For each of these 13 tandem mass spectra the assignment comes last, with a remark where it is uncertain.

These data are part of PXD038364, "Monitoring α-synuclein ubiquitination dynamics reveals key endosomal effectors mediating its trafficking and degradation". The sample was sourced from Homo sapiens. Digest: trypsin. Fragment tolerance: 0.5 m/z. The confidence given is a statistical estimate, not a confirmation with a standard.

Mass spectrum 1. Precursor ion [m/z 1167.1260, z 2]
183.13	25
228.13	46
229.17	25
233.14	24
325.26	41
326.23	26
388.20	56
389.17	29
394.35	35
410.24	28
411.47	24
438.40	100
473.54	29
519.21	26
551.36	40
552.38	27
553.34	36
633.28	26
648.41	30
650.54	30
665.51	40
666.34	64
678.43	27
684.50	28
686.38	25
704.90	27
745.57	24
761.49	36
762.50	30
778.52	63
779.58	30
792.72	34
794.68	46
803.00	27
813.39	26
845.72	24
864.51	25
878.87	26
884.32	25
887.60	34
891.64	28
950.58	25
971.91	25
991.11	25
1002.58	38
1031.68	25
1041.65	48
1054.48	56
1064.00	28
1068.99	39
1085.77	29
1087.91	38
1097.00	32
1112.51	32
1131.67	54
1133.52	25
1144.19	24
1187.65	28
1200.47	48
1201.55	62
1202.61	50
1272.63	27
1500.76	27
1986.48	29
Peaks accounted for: 388.20 y4, 519.21 y5 +M, 633.28 y6 +N, 1200.47 y10, 228.13 b2 +LN, 438.40 b4 +LP, 551.36 b5 +I, 665.51 b6 +N, 778.52 b7 +I, 648.41 b6-NH3, 761.49 b7-NH3, 410.24 a4, 891.64 b8 or y16++, 779.58 b7 M+1
Interpretation: LNLPINIIGLAPLC[+125.0477]ENMPSGK as its M+1 isotope (0.90)

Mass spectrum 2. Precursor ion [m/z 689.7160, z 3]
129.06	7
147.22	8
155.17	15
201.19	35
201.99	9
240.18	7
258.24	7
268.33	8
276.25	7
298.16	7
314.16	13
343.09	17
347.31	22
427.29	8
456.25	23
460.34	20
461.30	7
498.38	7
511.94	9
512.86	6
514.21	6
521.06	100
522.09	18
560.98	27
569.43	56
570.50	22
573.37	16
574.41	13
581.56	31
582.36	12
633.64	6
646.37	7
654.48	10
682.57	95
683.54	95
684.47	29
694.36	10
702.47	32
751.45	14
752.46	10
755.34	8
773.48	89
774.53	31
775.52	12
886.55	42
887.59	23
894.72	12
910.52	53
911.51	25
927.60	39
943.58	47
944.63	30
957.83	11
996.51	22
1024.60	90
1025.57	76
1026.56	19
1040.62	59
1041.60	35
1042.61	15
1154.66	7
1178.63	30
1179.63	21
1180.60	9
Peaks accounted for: 147.22 y1 +K, 276.25 y2 +E, 347.31 y3 +A, 460.34 y4 +I, 573.37 y5 +L, 702.47 y6 +E, 773.48 y7 +A, 886.55 y8 +L, 943.58 y9 +G, 1040.62 y10 +P, 521.06 y10++, 1154.66 y11 +N, 343.09 b2 +RW, 456.25 b3 +L, 569.43 b4 +L, 682.57 b5 +L, 910.52 b6 +C[+125.0477], 1024.60 b7 +N, 1178.63 b9 +PG, 646.37 b10++ +L, 258.24 y2-H2O, 511.94 y10-H2O++, 654.48 a5, 461.30 y4 M+1, 570.50 b4 M+1, 774.53 y7 M+1, 887.59 y8 M+1, 911.51 b6 M+1, 944.63 y9 M+1, 1041.60 y10 M+1, 1179.63 b9 M+1
Interpretation: RWLLLC[+125.0477]NPGLAELIAEK as its M+3 isotope (0.90)

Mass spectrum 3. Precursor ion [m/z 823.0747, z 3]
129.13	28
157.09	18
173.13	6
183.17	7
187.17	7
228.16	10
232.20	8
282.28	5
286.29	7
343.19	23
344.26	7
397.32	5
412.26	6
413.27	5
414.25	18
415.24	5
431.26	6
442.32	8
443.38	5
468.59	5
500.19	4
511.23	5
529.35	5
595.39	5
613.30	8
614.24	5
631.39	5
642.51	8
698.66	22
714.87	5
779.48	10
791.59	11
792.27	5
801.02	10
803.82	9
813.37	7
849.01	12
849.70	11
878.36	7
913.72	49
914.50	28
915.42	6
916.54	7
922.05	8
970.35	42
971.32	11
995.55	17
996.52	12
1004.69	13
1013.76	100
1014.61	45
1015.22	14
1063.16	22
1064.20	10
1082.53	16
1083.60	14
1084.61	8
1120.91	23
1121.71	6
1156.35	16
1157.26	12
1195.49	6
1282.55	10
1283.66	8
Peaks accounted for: 232.20 y2 +GR, 173.13 y3++ +I, 412.26 y6++ +HC[+125.0477]I, 995.55 y8 +GD, 1082.53 y9 +S, 1195.49 y10 +L, 1282.55 y11 +S, 698.66 y12++ +I, 791.59 y14++ +SV, 849.01 y15++ +D, 913.72 y16++ +E, 970.35 y17++ +I, 1013.76 y18++ +S, 1063.16 y19++ +V, 1120.91 y20++ +D, 1156.35 y21++ +A, 157.09 b2 +GV, 228.16 b3 +A, 343.19 b4 +D, 442.32 b5 +V, 529.35 b6 +S, 1004.69 y18-H2O++, 511.23 b6-H2O, 129.13 a2, 414.25 a5, 996.52 y8 M+1, 1283.66 y11 M+1
Interpretation: GVADVSIEDSVISLSGDHC[+125.0477]IIGR (0.90)

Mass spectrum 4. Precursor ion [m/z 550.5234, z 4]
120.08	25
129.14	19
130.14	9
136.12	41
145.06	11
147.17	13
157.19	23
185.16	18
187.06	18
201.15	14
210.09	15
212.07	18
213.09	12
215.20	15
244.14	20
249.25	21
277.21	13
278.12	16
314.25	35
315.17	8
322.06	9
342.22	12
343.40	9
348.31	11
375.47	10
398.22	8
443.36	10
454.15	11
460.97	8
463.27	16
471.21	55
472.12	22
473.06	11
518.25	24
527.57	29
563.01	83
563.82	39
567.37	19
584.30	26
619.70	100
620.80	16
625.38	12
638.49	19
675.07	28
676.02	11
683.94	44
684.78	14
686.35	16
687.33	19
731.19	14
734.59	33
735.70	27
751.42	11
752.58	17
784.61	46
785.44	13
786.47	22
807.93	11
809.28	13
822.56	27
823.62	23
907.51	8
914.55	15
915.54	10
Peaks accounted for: 147.17 y1 +K, 809.28 y6, 527.57 y8++ +ED, 563.01 y9++ +A, 683.94 y11++ +EL, 734.59 y12++ +T, 807.93 y13++ +F, 342.22 b2 +C[+125.0477]L, 471.21 b3 +E, 584.30 b4 +L, 201.15 a1, 314.25 a2, 619.70 y10++ or y15+++, 120.08 imm F, 136.12 imm Y, 472.12 b3 M+1
Interpretation: C[+125.0477]LELFTELAEDKENYKK as its M+1 isotope (0.90)

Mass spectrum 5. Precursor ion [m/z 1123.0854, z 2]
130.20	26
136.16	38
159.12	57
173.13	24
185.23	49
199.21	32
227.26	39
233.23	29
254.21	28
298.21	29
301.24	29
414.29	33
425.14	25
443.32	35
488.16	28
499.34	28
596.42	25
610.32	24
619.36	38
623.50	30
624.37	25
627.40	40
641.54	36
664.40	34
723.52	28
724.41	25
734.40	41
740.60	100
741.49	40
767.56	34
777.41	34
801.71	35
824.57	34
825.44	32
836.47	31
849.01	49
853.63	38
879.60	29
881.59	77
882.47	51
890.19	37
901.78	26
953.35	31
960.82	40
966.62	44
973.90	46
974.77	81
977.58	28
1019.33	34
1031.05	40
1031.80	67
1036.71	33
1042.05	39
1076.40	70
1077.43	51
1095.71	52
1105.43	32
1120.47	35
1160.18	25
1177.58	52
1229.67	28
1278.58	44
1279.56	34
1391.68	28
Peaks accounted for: 488.16 y3 +C[+125.0477]LK, 619.36 y4 +M, 734.40 y5 +D, 1076.40 y9, 1177.58 y10 +T, 1278.58 y11 +T, 1391.68 y12 +L, 227.26 b2 +IL, 298.21 b3 +A, 641.54 b7, 740.60 b8 +V, 853.63 b9 +I, 966.62 b10 +L, 130.20 y1-NH3, 623.50 b7-H2O, 723.52 b8-NH3, 199.21 a2, 499.34 a6, 741.49 b8 M+1, 1077.43 y9 M+1, 1279.56 y11 M+1
Interpretation: ILATGANVILTTGGIDDMC[+125.0477]LK as its M+1 isotope (0.90)

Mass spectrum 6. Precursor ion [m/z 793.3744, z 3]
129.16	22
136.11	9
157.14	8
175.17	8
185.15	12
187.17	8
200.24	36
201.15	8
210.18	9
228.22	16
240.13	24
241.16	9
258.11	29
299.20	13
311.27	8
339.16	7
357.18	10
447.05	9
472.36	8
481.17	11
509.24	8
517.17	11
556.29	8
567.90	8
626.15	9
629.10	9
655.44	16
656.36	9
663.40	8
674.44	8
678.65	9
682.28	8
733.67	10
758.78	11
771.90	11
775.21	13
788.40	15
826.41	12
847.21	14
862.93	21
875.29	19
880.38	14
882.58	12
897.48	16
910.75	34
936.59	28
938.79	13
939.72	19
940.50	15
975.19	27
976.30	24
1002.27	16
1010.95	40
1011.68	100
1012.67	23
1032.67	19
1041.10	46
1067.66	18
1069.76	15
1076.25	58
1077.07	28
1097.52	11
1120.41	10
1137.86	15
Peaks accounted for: 663.40 y5, 826.41 y6 +Y, 897.48 y7 +A, 1067.66 y9 +GL, 733.67 y12++ +VAC[+125.0477], 862.93 y15++ +GSN[+0.9840], 1011.68 y18++ +PSL, 258.11 b2 +EQ, 357.18 b3 +V, 129.16 y1-H2O, 910.75 y16-H2O++, 240.13 b2-H2O, 339.16 b3-H2O, 136.11 imm Y
Interpretation: EQVPSLGSN[+0.9840]VAC[+125.0477]GLAYTDYHK (0.90)

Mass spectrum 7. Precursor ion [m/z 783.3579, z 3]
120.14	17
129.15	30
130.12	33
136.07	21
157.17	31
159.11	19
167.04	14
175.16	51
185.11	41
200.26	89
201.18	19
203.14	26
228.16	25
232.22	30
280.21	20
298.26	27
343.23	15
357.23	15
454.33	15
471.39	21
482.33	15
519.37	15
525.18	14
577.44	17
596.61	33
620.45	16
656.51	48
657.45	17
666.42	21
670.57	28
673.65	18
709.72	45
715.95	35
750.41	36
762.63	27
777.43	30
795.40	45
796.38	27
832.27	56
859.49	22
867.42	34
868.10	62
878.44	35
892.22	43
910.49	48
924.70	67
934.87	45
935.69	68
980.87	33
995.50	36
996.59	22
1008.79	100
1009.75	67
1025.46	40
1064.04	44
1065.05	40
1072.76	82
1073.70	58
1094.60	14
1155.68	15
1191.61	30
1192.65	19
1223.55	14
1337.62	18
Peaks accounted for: 175.16 y1 +R, 232.22 y2 +G, 519.37 y5 +TAD, 620.45 y6 +T, 878.44 y8 +EE, 1025.46 y9 +F, 577.44 y10++ +K, 670.57 y12++ +GE, 777.43 y14++ +TL, 934.87 y16++ +SC[+125.0477], 1008.79 y17++ +F, 1072.76 y18++ +Q, 203.14 b2 +TT, 157.17 y1-H2O, 185.11 b2-H2O, 120.14 imm F
Interpretation: TTQFSC[+125.0477]TLGEKFEETTADGR as its M+2 isotope (0.90)

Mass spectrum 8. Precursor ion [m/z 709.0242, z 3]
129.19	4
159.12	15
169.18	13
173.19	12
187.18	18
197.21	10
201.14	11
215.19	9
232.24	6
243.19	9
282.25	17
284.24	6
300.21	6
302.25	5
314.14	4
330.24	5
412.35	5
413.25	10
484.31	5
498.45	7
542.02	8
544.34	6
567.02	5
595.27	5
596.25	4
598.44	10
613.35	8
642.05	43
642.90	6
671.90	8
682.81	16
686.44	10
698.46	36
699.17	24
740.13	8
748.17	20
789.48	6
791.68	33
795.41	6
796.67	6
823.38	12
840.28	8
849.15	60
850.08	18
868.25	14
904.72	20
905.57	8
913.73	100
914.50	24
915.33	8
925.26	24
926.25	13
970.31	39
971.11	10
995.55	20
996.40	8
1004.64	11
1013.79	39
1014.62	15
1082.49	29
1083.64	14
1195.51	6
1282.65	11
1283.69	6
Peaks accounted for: 232.24 y2 +GR, 173.19 y3++ +I, 686.44 y5 +C[+125.0477]I, 823.38 y6 +H, 995.55 y8 +GD, 498.45 y8++, 1082.49 y9 +S, 542.02 y9++, 1195.51 y10 +L, 598.44 y10++, 1282.65 y11 +S, 642.05 y11++, 698.46 y12++ +I, 748.17 y13++ +V, 791.68 y14++ +S, 849.15 y15++ +D, 913.73 y16++ +E, 970.31 y17++ +I, 1013.79 y18++ +S, 187.18 b2 +VS, 300.21 b3 +I, 544.34 b5 +ED, 1004.64 y18-H2O++, 169.18 b2-H2O, 282.25 b3-H2O, 613.35 b6-H2O, 159.12 a2, 215.19 y2-NH3 or b4++, 996.40 y8 M+1, 1083.64 y9 M+1, 1283.69 y11 M+1
Interpretation: VSIEDSVISLSGDHC[+125.0477]IIGR (0.90)

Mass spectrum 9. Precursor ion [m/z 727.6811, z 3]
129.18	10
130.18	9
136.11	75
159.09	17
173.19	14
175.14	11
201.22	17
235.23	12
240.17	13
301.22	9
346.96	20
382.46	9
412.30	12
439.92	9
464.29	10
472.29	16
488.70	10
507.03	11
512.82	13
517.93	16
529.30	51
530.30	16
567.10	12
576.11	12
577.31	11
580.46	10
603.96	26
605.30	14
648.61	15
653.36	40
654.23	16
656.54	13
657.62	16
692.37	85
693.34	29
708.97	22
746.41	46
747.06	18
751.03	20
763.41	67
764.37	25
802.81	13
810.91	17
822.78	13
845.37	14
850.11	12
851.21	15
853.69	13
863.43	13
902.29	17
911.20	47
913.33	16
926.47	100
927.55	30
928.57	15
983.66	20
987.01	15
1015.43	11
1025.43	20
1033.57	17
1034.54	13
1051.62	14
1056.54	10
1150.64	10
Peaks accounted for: 201.22 b2 +IS, 763.41 b8, 1051.62 b12, 1150.64 b13 +V, 576.11 b13++, 657.62 b14++ +Y, 412.30 b5-H2O, 173.19 a2, 301.22 a4, 802.81 y16++ or b17++, 136.11 imm Y, 764.37 b8 M+1
Interpretation: ISGATFSVGSGSVYAYGVMDRG (0.50)

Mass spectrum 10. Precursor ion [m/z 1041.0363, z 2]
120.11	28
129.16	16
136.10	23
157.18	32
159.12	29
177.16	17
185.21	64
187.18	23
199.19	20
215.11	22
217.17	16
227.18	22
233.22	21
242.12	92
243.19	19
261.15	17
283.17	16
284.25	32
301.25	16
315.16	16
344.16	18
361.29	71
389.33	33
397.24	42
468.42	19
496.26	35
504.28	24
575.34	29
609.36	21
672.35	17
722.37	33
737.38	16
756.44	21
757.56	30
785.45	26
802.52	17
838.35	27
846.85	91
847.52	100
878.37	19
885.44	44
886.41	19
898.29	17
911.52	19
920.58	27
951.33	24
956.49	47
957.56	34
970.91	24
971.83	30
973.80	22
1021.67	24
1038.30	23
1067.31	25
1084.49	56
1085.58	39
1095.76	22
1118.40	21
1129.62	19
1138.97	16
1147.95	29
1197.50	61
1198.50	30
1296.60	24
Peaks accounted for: 504.28 y3 +C[+125.0477]EK, 575.34 y4 +A, 722.37 y5 +F, 885.44 y6 +Y, 956.49 y7 +A, 1084.49 y8 +Q, 1197.50 y9 +I, 1296.60 y10 +V, 846.85 y14++, 920.58 y15++ +F, 185.21 b2 +AL, 242.12 b3 +G, 389.33 b4 +F, 672.35 b7 +PEG, 785.45 b8 +L, 129.16 y1-H2O, 468.42 b5-H2O, 157.18 a2, 361.29 a4, 120.11 imm F, 136.10 imm Y, 886.41 y6 M+1, 957.56 y7 M+1, 1085.58 y8 M+1, 1198.50 y9 M+1
Interpretation: ALGFPEGLVIQAYFAC[+125.0477]EK (0.90)

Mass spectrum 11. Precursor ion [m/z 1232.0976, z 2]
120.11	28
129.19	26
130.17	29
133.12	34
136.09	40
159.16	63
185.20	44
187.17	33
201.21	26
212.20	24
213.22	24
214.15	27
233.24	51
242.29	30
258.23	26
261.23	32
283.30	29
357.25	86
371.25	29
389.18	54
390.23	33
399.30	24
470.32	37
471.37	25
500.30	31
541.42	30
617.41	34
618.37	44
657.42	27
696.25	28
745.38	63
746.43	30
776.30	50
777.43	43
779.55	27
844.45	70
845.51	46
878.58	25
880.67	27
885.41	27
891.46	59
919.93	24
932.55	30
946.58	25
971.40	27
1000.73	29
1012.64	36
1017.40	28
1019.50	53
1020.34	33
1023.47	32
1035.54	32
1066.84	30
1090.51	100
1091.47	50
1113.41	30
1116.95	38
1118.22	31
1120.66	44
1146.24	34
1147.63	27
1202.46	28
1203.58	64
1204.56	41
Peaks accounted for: 618.37 y4, 776.30 y6 +SA, 891.46 y7 +D, 1019.50 y8 +Q, 1090.51 y9 +A, 1203.58 y10 +L, 357.25 b3 +VEQ, 470.32 b4 +L, 617.41 b5 +F, 745.38 b6 +Q, 844.45 b7 +V, 201.21 a2, 120.11 imm F, 746.43 b6 M+1, 845.51 b7 M+1, 1020.34 y8 M+1, 1091.47 y9 M+1, 1204.56 y10 M+1
Interpretation: VEQLFQVMNGILAQDSAC[+125.0477]SQR as its M+1 isotope (0.85)

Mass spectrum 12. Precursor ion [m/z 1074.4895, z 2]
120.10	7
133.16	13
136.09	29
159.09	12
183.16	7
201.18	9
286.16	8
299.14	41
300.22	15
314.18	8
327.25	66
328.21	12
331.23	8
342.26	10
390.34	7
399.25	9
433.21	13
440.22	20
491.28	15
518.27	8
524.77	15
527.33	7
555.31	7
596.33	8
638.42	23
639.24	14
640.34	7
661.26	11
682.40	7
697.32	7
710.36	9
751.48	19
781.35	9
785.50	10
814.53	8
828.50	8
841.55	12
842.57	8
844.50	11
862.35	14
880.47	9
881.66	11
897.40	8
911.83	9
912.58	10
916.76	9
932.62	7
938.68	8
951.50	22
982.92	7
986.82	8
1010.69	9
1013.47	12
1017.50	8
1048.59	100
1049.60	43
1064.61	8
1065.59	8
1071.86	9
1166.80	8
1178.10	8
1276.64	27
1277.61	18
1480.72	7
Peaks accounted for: 390.34 y3 +NTR, 491.28 y4 +T, 638.42 y5 +F, 751.48 y6 +L, 880.47 y7 +E, 951.50 y8 +A, 1048.59 y9 +P, 524.77 y9++, 1276.64 y10 +C[+125.0477], 1480.72 y12 +GF, 327.25 b2 +YY, 440.22 b3 +L, 299.14 a2, 697.32 a5, 844.50 a6, 120.10 imm F, 1049.60 y9 M+1, 1277.61 y10 M+1
Interpretation: YYLC[+125.0477]GFC[+125.0477]PAELFTNTR (0.90)

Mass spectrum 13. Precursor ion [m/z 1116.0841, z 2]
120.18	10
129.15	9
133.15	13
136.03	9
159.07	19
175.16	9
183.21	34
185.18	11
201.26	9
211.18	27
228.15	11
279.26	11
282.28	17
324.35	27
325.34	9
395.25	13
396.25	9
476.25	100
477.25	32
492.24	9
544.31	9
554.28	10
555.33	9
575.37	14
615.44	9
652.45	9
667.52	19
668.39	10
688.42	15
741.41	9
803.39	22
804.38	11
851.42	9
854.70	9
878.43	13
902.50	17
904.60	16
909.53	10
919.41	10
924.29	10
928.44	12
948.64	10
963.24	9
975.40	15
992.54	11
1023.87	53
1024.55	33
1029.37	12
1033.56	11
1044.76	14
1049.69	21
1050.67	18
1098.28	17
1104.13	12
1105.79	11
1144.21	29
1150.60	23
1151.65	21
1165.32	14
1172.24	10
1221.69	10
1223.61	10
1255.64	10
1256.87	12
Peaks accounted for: 175.16 y1 +R, 476.25 y4 +PGF, 575.37 y5 +V, 688.42 y6 +L, 803.39 y7 +D, 902.50 y8 +V, 1049.69 y9 +F, 1150.60 y10 +T, 1221.69 y11 +A, 1023.87 y18++, 185.18 b2 +LA, 282.28 b3 +P, 395.25 b4 +I, 851.42 b7 +LC[+125.0477]D, 120.18 imm F, 477.25 y4 M+1, 804.38 y7 M+1, 1050.67 y9 M+1, 1151.65 y10 M+1
Interpretation: LAPILC[+125.0477]DGTATFVDLVPGFR as its M+1 isotope (0.90)